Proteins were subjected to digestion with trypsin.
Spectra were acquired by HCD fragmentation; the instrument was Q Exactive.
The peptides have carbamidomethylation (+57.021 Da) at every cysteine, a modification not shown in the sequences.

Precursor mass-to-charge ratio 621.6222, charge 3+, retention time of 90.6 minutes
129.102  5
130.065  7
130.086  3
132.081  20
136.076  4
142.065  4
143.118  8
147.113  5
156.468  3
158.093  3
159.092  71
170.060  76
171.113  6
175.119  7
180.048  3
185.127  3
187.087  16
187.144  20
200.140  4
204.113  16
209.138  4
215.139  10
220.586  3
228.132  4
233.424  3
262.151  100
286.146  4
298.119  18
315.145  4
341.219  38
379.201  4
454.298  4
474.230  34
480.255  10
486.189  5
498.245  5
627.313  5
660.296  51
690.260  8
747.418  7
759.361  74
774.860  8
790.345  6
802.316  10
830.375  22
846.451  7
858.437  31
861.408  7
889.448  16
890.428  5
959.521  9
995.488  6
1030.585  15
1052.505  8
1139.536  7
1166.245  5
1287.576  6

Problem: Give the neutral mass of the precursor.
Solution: 1861.845 Da [(m/z − 1.00728) × 3].

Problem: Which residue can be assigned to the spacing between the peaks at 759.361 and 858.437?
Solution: For a gap of 99.076, the match is valine (V), with residue mass 99.068.

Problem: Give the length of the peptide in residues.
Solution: The peptide has 16 residues.

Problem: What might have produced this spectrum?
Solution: WQDFFSGHVVGEPDSR
How sure: secure

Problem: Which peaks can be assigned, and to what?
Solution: y2 (262.15); y7 (759.36); immonium W (159.09); y6 (660.30); y4 (474.23); y8 (858.44); y15-NH3(2+) (830.38); b2-NH3 (298.12); y14(2+) (774.86); y10 (1052.51); y1 (175.12); y11 (1139.54); y9 (995.49); y9(2+) (498.25); b2 (315.15); y1-NH3 (158.09)